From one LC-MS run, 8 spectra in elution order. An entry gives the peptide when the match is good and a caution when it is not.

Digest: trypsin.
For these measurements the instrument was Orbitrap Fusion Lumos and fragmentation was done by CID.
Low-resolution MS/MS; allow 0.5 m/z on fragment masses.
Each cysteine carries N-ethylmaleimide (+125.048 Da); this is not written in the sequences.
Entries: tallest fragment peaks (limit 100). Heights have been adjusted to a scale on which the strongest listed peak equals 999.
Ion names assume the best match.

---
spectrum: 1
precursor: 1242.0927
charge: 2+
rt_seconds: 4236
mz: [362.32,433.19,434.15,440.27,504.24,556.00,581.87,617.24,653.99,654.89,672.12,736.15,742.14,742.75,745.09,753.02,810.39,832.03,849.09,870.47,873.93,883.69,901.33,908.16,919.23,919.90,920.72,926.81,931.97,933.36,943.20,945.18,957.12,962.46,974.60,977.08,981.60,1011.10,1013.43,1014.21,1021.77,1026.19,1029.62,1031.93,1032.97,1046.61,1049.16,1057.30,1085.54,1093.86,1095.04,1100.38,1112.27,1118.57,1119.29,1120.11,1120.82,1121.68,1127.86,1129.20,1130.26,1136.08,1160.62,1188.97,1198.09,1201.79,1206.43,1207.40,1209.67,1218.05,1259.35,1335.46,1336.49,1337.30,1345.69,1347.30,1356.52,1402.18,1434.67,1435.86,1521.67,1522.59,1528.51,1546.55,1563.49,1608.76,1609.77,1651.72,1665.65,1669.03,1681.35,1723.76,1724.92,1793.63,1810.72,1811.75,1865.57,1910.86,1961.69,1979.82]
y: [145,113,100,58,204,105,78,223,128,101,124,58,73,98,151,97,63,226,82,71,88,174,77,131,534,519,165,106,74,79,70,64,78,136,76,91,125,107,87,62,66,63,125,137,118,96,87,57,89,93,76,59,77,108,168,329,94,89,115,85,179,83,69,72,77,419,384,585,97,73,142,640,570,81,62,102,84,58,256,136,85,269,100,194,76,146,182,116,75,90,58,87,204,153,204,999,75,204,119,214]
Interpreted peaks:
| m/z | ion |
|---|---|
| 433.19 | y4 |
| 504.24 | y5 |
| 556.00 | b5-NH3 |
| 617.24 | y6 |
| 653.99 | b6-H2O |
| 672.12 | b6 |
| 742.14 | b7-NH3 |
| 745.09 | y7 |
| 901.33 | y9-H2O |
| 919.23 | y9 |
| 933.36 | a9 |
| 943.20 | b9-H2O |
| 1119.29 | y11 or a11 |
| 1129.20 | b11-H2O |
| 1130.26 | b11-NH3 |
| 1206.43 | y12 |
| 1259.35 | b12-NH3 |
| 1335.46 | y13 |
| 1336.49 | y13 isotope |
| 1434.67 | y14 |
| 1435.86 | y14 isotope |
| 1521.67 | y15 |
| 1546.55 | b15-NH3 |
| 1563.49 | b15 |
| 1608.76 | y16 |
| 1609.77 | y16 isotope |
| 1723.76 | y17 |
| 1793.63 | y18-NH3 |
| 1810.72 | y18 |
| 1865.57 | b18 |
| 1961.69 | b19-NH3 |
Assignment: LDNTEVSDSSVESSISSQLAASQK isolated at M+1 (prob. 98%)
Modifications: none | Elemental formula: C100H168N28O45 | Cleavages seen: 12 of 23 | Order not shown by the fragments: L1-V6, S13-I15, A21-K24

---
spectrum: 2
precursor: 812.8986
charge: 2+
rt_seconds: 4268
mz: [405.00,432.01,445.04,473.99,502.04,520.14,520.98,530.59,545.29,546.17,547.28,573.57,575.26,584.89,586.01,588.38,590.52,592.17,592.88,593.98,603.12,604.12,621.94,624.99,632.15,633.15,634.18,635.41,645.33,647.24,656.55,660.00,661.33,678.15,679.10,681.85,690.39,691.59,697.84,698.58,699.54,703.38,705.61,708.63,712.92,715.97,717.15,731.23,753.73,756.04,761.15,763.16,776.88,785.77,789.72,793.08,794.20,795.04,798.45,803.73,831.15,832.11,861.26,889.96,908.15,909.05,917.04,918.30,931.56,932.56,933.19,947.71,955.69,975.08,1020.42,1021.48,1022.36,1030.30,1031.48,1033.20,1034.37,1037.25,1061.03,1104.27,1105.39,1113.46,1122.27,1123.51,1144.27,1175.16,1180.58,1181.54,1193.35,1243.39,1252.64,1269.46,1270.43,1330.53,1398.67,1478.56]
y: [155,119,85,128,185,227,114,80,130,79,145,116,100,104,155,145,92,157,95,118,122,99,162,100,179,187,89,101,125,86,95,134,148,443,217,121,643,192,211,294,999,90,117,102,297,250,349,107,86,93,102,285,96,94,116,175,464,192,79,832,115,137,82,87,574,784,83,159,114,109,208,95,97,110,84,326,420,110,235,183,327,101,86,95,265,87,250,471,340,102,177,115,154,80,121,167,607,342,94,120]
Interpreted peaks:
| m/z | ion |
|---|---|
| 405.00 | y3 |
| 502.04 | b4 or y4-H2O |
| 520.14 | y4 |
| 575.26 | a5 |
| 603.12 | b5 |
| 678.15 | y6 |
| 679.10 | y6 isotope |
| 699.54 | y12++ |
| 793.08 | y7 |
| 831.15 | b7 |
| 908.15 | y8 |
| 1021.48 | y9 |
| 1104.27 | b10 or y10-H2O |
| 1122.27 | y10 |
| 1269.46 | y11 |
Assignment: LLQFTLDDGTDTER isolated at M+1 (prob. 99%)
Modifications: none | Elemental formula: C69H110N18O27 | Cleavages seen: 9 of 13 | Order not shown by the fragments: G9-T10, T12-R14

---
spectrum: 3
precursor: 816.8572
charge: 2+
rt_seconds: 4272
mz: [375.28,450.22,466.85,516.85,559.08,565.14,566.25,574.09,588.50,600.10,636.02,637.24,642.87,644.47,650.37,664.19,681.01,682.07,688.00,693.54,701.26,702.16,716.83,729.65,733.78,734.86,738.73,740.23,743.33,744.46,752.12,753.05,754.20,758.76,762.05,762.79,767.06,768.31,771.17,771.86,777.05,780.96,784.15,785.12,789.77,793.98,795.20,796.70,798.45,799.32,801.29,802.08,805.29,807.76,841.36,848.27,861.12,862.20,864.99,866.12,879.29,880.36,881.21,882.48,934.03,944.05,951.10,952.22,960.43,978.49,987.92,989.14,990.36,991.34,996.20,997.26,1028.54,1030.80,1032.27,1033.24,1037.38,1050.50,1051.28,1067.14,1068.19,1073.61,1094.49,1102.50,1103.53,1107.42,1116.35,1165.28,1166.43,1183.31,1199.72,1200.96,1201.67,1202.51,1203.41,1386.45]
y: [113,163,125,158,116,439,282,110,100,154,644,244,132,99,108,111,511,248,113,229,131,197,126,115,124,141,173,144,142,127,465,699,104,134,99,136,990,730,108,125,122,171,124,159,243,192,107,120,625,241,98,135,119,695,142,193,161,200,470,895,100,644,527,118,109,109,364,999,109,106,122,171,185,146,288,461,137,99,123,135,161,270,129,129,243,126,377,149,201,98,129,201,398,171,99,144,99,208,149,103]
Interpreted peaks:
| m/z | ion |
|---|---|
| 466.85 | b4 |
| 565.14 | y5 |
| 636.02 | y6 |
| 681.01 | b6 |
| 682.07 | b6 isotope |
| 752.12 | b7 |
| 758.76 | y14++ |
| 767.06 | y7 |
| 864.99 | b8 |
| 880.36 | y8 |
| 951.10 | y9 |
| 996.20 | b9 |
| 1050.50 | y10 |
| 1067.14 | b10 |
| 1165.28 | y11 |
Assignment: DMGYDVAIMADSTSR isolated at M+1 (prob. 99%)
Modifications: none | Elemental formula: C66H106N18O26S2 | Cleavages seen: 8 of 14 | Order not shown by the fragments: M2-Y4, D11-R15

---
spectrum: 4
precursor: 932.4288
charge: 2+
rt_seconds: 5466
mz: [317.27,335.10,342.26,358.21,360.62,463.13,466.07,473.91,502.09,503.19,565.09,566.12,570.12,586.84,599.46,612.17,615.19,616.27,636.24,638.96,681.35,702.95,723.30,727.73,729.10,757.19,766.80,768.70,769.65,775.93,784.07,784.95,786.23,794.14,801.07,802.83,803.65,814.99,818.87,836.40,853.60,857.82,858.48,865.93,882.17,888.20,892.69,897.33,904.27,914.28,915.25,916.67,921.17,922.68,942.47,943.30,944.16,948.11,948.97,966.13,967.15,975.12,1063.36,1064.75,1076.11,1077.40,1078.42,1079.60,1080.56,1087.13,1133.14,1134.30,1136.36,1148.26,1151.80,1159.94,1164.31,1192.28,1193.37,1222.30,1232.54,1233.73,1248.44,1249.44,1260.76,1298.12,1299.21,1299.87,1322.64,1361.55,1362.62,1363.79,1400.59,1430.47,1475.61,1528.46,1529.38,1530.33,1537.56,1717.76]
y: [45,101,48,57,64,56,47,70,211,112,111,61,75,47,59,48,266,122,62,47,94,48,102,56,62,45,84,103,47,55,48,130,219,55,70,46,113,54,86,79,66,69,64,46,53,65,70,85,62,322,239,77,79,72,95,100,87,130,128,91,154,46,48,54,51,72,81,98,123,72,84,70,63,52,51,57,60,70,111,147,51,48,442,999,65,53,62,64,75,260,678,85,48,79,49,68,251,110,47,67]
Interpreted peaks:
| m/z | ion |
|---|---|
| 335.10 | y3 |
| 502.09 | b5 |
| 565.09 | y5 |
| 615.19 | b6 |
| 616.27 | b6 isotope |
| 681.35 | y12++ |
| 786.23 | b8 |
| 897.33 | b9-H2O |
| 1077.40 | y9 |
| 1078.42 | b10 |
| 1248.44 | y11 |
| 1361.55 | y12 |
| 1528.46 | b14 |
Assignment: AADMILNGQ(+0.98)YGYMVGMK isolated at M+1 (prob. 65%); else AADMILN(+0.98)GQYGYMVGMK isolated at M+1 (prob. 20%)

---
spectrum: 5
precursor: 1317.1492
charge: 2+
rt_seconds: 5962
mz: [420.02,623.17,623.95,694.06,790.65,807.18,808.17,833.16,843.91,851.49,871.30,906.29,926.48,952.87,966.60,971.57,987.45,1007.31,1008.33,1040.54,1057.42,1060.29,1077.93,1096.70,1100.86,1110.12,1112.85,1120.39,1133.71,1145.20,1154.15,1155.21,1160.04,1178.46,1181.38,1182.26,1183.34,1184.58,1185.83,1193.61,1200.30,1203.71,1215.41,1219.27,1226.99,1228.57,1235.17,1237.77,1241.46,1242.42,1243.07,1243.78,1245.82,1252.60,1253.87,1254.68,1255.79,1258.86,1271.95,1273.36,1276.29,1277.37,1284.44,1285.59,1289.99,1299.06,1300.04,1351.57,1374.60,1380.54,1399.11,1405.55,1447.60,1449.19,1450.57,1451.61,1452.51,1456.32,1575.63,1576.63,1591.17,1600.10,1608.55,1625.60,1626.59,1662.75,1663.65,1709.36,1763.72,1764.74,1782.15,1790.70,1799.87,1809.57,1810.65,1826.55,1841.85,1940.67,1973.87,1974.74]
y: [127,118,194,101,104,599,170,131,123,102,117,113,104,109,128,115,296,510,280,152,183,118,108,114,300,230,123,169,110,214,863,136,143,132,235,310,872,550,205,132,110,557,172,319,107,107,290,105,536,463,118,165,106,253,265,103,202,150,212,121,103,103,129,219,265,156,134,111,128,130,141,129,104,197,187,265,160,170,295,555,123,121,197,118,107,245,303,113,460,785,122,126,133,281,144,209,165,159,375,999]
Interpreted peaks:
| m/z | ion |
|---|---|
| 420.02 | y4 |
| 807.18 | y7 |
| 808.17 | y7 isotope |
| 906.29 | y8 |
| 987.45 | y18++ |
| 1007.31 | y9 |
| 1008.33 | y9 isotope |
| 1057.42 | b11 |
| 1100.86 | y21-H2O++ |
| 1110.12 | y21++ |
| 1228.57 | b13 |
| 1241.46 | y11 |
| 1242.42 | y11 isotope |
| 1374.60 | b14-NH3 |
| 1450.57 | a15 |
| 1575.63 | y14 |
| 1608.55 | b16-NH3 |
| 1625.60 | b16 |
| 1626.59 | b16 isotope |
| 1662.75 | y15 |
| 1663.65 | y15 isotope |
| 1763.72 | y16 |
| 1973.87 | y18 |
Assignment: NIVSTGSPITSGNYSFTVNSWSVSK isolated at M+1 (prob. 99%)
Modifications: none | Elemental formula: C116H178N30O40 | Cleavages seen: 11 of 24 | Order not shown by the fragments: N1-S4, T5-S7, P8-I9, G12-N13, S15-F16, N19-W21, S22-K25

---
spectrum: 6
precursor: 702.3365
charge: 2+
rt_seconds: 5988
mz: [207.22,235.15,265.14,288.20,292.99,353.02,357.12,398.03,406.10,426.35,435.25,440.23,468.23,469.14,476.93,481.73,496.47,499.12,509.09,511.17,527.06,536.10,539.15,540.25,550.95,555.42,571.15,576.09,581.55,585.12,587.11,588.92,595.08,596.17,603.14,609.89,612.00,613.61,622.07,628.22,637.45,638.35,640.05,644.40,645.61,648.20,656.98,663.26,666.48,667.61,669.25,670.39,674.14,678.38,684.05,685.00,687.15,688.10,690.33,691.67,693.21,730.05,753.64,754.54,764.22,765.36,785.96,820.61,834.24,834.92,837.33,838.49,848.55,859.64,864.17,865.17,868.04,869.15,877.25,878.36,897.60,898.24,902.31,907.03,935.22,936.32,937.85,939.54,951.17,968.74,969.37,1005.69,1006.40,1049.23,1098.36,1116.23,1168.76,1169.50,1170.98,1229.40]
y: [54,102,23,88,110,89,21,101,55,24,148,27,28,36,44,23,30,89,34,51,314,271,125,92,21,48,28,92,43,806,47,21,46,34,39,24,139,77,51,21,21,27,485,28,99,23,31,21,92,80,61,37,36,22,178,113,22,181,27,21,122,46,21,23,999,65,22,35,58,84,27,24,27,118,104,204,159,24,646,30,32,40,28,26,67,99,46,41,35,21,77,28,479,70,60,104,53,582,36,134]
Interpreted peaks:
| m/z | ion |
|---|---|
| 235.15 | b2 |
| 288.20 | y2 |
| 398.03 | b3 |
| 435.25 | y3 |
| 499.12 | a4 |
| 509.09 | b4-H2O |
| 527.06 | b4 |
| 536.10 | y4 |
| 585.12 | y8++ |
| 622.07 | b5-H2O |
| 640.05 | b5 |
| 693.21 | precursor-H2O++ |
| 764.22 | y5 |
| 765.36 | y5 isotope |
| 868.04 | b6 |
| 869.15 | b6 isotope |
| 877.25 | y6 |
| 878.36 | y6 isotope |
| 951.17 | b7-H2O |
| 969.37 | b7 |
| 1006.40 | y7 |
| 1098.36 | b8-H2O |
| 1116.23 | b8 |
| 1169.50 | y8 |
| 1229.40 | b9 |
Assignment: AYYEICTFLR (prob. 99%)
Modifications: only the fixed ones | Elemental formula: C66H94N14O18S | Precursor error: -0.5 ppm | Cleavages seen: 8 of 9 | Order not shown by the fragments: A1-Y2

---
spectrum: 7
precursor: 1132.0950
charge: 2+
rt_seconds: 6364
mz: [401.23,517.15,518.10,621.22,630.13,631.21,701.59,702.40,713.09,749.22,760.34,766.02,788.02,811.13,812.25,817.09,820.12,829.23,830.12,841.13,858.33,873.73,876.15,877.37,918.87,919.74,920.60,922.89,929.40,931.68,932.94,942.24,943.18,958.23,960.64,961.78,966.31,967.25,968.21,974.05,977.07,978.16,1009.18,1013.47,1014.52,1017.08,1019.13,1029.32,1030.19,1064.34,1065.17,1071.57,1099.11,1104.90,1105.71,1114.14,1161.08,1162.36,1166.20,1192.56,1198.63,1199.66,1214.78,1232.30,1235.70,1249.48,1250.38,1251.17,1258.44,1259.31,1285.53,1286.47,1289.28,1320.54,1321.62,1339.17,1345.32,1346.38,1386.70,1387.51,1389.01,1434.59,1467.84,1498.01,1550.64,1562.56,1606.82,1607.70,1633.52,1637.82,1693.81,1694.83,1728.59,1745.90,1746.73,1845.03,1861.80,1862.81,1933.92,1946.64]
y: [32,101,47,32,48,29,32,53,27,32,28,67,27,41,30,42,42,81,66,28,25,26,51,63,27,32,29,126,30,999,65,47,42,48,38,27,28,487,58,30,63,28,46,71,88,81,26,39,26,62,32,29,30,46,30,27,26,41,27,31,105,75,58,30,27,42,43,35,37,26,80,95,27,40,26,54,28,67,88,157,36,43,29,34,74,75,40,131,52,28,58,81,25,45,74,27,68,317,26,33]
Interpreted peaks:
| m/z | ion |
|---|---|
| 401.23 | b4 |
| 517.15 | y5 |
| 518.10 | y5 isotope |
| 829.23 | y8 |
| 858.33 | b9-H2O |
| 922.89 | y19-H2O++ |
| 931.68 | y19++ |
| 967.25 | y20++ |
| 1013.47 | y10 |
| 1017.08 | y21++ |
| 1064.34 | b11 |
| 1065.17 | b11 isotope |
| 1250.38 | b13 |
| 1286.47 | y13 |
| 1387.51 | y14 |
| 1434.59 | b15 |
| 1550.64 | y15 |
| 1562.56 | b16 |
| 1607.70 | y16 |
| 1694.83 | y17 |
| 1746.73 | b18 |
| 1862.81 | y19 |
| 1933.92 | y20 |
Assignment: VMVAPASGYTSGQ(+0.98)ALQAIAEVAK (prob. 75%); else VMVAPASGYTSGQALQ(+0.98)AIAEVAK (prob. 5%); else VMVAPASGYTSGQALQAIAEVAK isolated at M+1 (prob. 5%)
The 1 Da shift has two readings: isotope or deamidation.

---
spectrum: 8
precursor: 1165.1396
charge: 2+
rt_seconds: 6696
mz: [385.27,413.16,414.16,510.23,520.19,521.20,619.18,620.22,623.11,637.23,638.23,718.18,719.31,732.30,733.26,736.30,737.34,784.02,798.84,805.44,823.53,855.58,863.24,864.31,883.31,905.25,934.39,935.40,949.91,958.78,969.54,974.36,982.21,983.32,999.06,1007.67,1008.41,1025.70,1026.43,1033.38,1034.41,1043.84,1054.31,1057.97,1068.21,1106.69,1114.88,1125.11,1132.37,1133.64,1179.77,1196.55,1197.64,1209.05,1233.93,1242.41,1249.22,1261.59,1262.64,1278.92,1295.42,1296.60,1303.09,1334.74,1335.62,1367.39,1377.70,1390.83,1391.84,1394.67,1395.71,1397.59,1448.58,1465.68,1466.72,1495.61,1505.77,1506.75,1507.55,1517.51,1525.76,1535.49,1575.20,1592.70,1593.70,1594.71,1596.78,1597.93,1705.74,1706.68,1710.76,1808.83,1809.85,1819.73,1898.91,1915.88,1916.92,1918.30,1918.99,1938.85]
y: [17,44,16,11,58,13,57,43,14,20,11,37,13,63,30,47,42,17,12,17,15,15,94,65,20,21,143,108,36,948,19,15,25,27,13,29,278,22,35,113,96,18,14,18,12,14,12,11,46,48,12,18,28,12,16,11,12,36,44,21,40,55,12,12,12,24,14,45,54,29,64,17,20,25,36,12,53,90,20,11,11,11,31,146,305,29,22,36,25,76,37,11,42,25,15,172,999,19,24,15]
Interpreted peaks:
| m/z | ion |
|---|---|
| 413.16 | b4 |
| 414.16 | b4 isotope |
| 520.19 | y4 |
| 521.20 | y4 isotope |
| 619.18 | y5 |
| 718.18 | b7-H2O |
| 719.31 | b7-H2O isotope |
| 732.30 | y6 |
| 733.26 | y6 isotope |
| 736.30 | b7 |
| 863.24 | y7 |
| 864.31 | y7 isotope |
| 934.39 | y8 |
| 935.40 | y8 isotope |
| 958.78 | y17++ |
| 1008.41 | y18++ |
| 1033.38 | y9 |
| 1132.37 | y10 |
| 1261.59 | y11 |
| 1295.42 | b12 |
| 1394.67 | b13 |
| 1465.68 | b14 |
| 1505.77 | y13 |
| 1592.70 | y14 |
| 1596.78 | b15 |
| 1705.74 | y15 |
| 1915.88 | y17 |
Assignment: TLVVPLLSDEEVVAMLVELMK isolated at M+1 (prob. 99%)
Modifications: none | Elemental formula: C105H182N22O32S2 | Cleavages seen: 13 of 20 | Order not shown by the fragments: T1-V3, P5-L6, D9-E10, E18-K21